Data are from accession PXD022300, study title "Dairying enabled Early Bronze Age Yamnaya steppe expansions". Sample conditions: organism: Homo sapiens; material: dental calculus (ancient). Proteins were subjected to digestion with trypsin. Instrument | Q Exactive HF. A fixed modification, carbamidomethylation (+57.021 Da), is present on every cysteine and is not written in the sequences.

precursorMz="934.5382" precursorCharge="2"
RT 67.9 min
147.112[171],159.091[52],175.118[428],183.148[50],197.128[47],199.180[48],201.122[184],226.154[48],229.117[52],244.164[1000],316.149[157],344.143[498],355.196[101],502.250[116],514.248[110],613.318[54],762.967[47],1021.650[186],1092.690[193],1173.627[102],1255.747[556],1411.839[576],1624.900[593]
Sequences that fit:
* DDIIGVYAGLRPLLQPK, probability 0.99
Molecular formula: C86H142N22O24; Theoretical neutral mass: 1867.0567 Da; Mass error: +2.7 ppm; Explained intensity: 86%; Cleavages seen: 9 of 16; Measured neutral mass: 1867.062 Da; Residues the ladder does not order: D1-I3, G9-R11, P12-Q15
Annotation: 147.112 (y(1)), 201.122 (internal-DI-28), 226.154 (y(2)-18), 229.117 (internal-DI), 244.164 (y(2)), 316.149 (a(3)), 344.143 (b(3)), 355.196 (y(3)-17), 514.248 (b(5)), 613.318 (b(6)), 762.967 (y(14)^2), 1021.650 (y(9)), 1092.690 (y(10)), 1173.627 (b(11)), 1255.747 (y(11)), 1411.839 (y(13)), 1624.900 (b(15))